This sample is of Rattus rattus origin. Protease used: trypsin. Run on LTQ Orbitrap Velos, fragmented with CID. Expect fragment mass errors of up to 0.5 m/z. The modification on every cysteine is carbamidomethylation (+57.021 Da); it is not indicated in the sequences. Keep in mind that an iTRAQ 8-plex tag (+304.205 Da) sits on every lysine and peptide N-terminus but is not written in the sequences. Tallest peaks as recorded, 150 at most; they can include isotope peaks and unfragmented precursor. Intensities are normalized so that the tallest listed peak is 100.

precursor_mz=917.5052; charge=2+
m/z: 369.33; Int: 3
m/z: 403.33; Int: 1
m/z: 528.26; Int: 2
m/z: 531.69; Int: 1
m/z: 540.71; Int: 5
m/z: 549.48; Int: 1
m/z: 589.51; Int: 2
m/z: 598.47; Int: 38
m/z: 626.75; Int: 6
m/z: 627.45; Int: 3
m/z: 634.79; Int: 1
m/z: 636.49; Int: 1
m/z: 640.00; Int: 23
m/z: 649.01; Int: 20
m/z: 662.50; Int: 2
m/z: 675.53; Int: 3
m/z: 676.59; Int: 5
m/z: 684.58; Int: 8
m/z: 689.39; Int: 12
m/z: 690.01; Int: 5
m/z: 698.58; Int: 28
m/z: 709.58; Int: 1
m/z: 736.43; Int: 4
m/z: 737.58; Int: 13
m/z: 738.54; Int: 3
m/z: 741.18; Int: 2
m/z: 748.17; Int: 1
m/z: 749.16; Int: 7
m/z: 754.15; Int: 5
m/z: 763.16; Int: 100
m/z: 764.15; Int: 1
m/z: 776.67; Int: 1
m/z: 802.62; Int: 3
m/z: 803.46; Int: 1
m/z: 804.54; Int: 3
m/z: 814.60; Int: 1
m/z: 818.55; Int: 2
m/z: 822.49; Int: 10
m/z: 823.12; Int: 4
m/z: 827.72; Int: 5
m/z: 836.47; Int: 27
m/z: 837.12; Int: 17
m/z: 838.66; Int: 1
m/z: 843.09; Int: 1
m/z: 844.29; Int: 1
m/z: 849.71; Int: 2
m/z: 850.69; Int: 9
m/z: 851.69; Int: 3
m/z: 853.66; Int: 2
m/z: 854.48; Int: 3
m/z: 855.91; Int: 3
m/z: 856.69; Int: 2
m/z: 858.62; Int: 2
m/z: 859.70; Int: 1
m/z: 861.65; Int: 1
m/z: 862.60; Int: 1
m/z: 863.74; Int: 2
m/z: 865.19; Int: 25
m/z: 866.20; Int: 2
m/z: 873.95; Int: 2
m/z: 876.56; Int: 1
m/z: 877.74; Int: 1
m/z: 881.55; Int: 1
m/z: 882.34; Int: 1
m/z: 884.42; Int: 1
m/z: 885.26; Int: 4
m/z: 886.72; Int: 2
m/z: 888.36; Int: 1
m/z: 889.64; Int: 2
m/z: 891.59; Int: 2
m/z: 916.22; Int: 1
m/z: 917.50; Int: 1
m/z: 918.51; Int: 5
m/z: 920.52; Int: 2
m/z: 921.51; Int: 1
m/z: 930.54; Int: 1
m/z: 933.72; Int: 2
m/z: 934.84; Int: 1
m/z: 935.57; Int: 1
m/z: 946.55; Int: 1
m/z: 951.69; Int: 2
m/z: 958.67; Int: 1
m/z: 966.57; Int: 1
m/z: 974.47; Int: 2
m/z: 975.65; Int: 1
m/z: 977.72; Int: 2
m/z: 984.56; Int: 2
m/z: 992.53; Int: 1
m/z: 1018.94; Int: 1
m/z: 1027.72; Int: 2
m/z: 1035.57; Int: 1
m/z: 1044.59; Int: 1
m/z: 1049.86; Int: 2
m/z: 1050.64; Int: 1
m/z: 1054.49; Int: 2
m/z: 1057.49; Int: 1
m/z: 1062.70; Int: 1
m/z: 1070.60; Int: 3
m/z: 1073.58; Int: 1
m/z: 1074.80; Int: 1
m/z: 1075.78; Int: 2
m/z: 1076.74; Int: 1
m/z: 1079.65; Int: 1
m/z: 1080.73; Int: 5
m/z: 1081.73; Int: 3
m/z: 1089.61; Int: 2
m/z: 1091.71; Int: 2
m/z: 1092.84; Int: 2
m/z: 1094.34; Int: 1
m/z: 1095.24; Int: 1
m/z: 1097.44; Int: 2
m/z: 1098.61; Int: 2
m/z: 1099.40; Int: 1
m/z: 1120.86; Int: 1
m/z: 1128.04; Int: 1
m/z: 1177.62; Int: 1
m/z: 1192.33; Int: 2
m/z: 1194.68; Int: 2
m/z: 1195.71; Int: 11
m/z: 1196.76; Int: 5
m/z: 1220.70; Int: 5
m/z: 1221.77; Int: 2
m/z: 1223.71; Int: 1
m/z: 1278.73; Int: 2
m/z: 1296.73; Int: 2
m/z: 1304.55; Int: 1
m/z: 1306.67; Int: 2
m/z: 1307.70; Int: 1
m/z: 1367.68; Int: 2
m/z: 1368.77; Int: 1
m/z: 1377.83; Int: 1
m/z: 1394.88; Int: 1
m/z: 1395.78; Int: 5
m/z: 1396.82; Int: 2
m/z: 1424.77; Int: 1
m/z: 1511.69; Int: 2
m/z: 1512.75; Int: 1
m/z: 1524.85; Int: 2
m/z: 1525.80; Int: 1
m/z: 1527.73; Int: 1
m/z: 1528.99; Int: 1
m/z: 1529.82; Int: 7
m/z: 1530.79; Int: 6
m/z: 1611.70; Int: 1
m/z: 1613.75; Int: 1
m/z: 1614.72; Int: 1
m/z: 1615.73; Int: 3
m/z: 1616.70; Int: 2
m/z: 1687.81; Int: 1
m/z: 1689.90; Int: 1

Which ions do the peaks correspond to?
b1 at 737.58 | b2 at 850.69 | b4 at 1080.73 | b5 at 1195.71 | b5^2+ at 598.47 | b6^2+ at 649.01 | b7 at 1395.78 | b7^2+ at 698.58 | b8 at 1524.85 | b8^2+ at 763.16 | b9^2+ at 836.47 | y7-H2O at 736.43 | b3-H2O at 933.72 | b6-H2O^2+ at 640.00 | b7-H2O^2+ at 689.39 | a2 at 822.49 | b10^2+ or y8-H2O at 865.19 | b1 isotope at 738.54 | b2 isotope at 851.69 | b3-H2O isotope at 934.84 | b4 isotope at 1081.73 | b5 isotope at 1196.76 | b7 isotope at 1396.82 | b8 isotope at 1525.80

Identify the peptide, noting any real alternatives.
KITEDTVEFGS
Match confidence: 99%

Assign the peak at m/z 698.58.
It is b7^2+ at m/z 698.58: the first 7 residues (KITEDTV), charge 2+.

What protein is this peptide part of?
ATP-binding cassette sub-family D member 3 (Abcd3, P16970, Rattus norvegicus), residues 649 to 659.

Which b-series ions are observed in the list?
b1, b2, b4, b5, b6, b7, b8 and b9.

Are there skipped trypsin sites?
1 found, after K1.